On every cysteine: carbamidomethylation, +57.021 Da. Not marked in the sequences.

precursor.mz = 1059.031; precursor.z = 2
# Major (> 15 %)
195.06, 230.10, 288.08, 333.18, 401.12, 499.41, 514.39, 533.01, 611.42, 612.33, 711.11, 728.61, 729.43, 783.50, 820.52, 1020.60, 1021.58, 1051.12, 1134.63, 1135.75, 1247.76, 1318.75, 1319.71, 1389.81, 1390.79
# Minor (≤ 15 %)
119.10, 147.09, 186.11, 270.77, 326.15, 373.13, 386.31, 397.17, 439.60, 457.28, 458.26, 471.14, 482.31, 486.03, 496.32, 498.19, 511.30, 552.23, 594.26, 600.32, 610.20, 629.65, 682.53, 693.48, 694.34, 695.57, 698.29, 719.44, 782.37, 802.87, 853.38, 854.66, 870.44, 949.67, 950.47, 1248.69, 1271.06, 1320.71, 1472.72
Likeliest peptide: TQLDGNVAALNAETGETVWK (0.99)
Formula: C91H145N25O33 | Theoretical neutral mass: 2116.0437 Da | Cleavages seen: 12 of 19 | Measured neutral mass: 2116.047 Da | Stretches of unproven order: T1-Q2, L3-D4, G5-V7, G15-V18
Explained peaks:
147.09 y1+
230.10 b2+
333.18 y2+
458.26 b4+
611.42 b6-H2O+
612.33 b6-NH3+
695.57 y13++
719.44 y6+
782.37 b8-NH3+
820.52 y7+
870.44 b9+
949.67 y8+
1020.60 y9+
1021.58 y9+ iso1
1134.63 y10+
1135.75 y10+ iso1
1247.76 y11+
1248.69 y11+ iso1
1318.75 y12+
1389.81 y13+

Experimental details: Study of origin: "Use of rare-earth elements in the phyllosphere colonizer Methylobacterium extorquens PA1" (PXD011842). In terms of species, the sample is from Methylorubrum extorquens PA1. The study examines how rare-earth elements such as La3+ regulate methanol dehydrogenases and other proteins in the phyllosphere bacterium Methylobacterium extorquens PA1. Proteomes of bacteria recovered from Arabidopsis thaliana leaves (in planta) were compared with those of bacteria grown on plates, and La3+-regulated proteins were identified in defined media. Experimental condition: strain: PA1; material: bacterial cells; setting: in planta (Arabidopsis thaliana phyllosphere). Digestion was done with trypsin. Acquired on Orbitrap Fusion with HCD. MS2 resolution: low (0.5 m/z tolerance).